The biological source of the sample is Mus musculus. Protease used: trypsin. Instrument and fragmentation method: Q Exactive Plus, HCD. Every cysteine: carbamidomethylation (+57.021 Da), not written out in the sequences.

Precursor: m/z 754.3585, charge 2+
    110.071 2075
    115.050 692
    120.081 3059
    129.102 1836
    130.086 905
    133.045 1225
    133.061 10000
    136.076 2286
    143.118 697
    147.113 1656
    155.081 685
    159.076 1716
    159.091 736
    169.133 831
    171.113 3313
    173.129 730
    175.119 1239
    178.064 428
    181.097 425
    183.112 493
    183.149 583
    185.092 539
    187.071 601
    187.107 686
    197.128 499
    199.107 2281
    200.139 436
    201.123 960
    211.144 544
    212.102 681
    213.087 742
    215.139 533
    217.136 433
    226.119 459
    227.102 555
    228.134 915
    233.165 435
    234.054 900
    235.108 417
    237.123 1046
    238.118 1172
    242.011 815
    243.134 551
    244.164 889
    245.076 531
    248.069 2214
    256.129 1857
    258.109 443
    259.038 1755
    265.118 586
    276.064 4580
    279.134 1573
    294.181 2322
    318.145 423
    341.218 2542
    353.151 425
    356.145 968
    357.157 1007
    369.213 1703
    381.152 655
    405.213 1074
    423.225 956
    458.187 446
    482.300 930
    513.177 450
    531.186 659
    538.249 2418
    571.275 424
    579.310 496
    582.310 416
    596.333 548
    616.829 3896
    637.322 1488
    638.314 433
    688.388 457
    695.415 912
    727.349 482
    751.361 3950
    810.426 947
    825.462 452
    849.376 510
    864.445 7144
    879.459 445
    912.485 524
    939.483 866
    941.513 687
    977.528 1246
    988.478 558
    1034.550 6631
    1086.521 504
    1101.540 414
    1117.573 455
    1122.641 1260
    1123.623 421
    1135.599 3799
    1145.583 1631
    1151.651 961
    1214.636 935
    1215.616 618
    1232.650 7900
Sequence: DCPTGILNVDEFK, 0.99
Elemental formula: C65H102N16O23S | Explained intensity: 58% | Bonds covered: 11 of 12 | Measured neutral mass: 1506.702 Da
Fragment matches: 120.081 -> imm F, 129.102 -> y1-H2O+, 130.086 -> y1-NH3+, 143.118 -> int. GI-CO, 147.113 -> y1+, 159.076 -> int. TG, 171.113 -> int. GI, 181.097 -> int. PT-H2O, 199.107 -> int. PT, 200.139 -> int. LN-CO, 228.134 -> int. LN, 238.118 -> int. PTG-H2O, 245.076 -> int. DE, 248.069 -> a2+, 256.129 -> int. PTG, 276.064 -> b2+, 294.181 -> y2+, 341.218 -> int. ILN, 369.213 -> int. PTGI, 405.213 -> y3-H2O+, 423.225 -> y3+, 458.187 -> int. NVDE, 482.300 -> int. PTGIL, 513.177 -> b5-H2O+, 531.186 -> b5+, 538.249 -> y4+, 616.829 -> y11++, 637.322 -> y5+, 751.361 -> y6+, 864.445 -> y7+, 977.528 -> y8+, 1034.550 -> y9+, 1135.599 -> y10+, 1214.636 -> y11-H2O+, 1215.616 -> y11-NH3+, 1232.650 -> y11+